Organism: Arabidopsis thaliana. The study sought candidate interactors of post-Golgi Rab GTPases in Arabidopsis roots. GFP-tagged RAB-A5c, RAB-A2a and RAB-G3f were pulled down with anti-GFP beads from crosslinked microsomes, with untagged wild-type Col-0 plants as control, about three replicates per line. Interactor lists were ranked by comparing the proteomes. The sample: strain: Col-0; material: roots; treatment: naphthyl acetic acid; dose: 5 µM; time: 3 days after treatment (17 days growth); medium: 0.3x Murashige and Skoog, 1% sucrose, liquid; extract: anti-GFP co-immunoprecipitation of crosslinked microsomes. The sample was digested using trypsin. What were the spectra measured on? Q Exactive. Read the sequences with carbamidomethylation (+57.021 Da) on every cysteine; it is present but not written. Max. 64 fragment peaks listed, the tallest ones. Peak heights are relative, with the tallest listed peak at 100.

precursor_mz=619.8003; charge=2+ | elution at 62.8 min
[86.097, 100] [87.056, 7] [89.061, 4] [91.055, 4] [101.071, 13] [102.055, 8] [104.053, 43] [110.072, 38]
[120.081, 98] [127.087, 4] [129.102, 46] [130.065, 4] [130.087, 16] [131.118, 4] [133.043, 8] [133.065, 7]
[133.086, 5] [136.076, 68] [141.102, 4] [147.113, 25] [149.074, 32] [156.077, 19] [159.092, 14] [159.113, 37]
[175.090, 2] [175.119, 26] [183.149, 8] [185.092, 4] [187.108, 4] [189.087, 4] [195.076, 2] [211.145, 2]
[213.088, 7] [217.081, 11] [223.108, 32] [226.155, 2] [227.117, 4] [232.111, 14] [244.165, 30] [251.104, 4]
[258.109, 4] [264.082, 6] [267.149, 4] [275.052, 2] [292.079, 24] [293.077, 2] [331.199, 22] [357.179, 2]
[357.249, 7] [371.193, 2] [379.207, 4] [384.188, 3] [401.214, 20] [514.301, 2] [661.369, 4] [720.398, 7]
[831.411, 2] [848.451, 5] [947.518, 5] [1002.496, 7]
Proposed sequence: MCVQELFSPK (near certain, 99%)
Modified residues: only the fixed ones | Formula: C54H87N13O16S2 | Theoretical neutral mass: 1237.5835 Da | Precursor mass error: +2.0 ppm | Explained intensity: 52% | Order not fixed by the main ion series: M1-C2, E5-F7
Explained peaks: 147.113 y1 | 244.165 y2 | 331.199 y3 | 720.398 y6 | 848.451 y7 | 947.518 y8 | 292.079 b2 | 129.102 y1-H2O | 130.087 y1-NH3 | 226.155 y2-H2O | 264.082 a2 | 185.092 internal-SP | 258.109 internal-QE | 357.179 internal-VQE | 371.193 internal-QEL | 86.097 imm(L/I) | 101.071 imm(Q) | 102.055 imm(E) | 104.053 imm(M) | 120.081 imm(F) | 133.043 imm(C(cam))